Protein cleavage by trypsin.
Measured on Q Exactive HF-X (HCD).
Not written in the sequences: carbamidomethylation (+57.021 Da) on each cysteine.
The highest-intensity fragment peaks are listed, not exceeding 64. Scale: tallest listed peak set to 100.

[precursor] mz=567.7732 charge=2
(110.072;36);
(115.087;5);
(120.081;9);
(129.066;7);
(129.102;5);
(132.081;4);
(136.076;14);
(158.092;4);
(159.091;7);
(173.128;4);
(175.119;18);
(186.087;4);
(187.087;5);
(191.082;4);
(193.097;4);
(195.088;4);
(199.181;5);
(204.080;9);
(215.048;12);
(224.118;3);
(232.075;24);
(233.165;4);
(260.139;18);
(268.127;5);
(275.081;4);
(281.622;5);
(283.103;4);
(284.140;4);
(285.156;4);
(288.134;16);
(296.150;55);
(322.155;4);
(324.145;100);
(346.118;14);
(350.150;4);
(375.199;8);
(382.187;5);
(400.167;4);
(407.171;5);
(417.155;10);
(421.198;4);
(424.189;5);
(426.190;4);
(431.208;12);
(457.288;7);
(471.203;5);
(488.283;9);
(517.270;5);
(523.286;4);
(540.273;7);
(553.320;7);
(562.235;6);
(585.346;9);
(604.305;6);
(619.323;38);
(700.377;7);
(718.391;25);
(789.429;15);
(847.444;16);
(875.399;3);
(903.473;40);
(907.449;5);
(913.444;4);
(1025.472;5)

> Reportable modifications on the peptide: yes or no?
No.

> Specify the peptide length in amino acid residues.
10 amino acid residues.

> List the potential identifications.
ACNAVMLAER (confidence 99%)

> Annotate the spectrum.
y1+ = 175.12 | y3+ = 375.20 | y4+ = 488.28 | y5+ = 619.32 | y6+ = 718.39 | y7+ = 789.43 | y8+ = 903.47 | b2+ = 232.08 | b3+ = 346.12 | b4+ = 417.16 | y1-NH3+ = 158.09 | y6-H2O+ = 700.38 | a2+ = 204.08 | int(NAV) = 285.16

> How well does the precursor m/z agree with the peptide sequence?
The computed m/z is 567.7734; the error is therefore -0.3 ppm.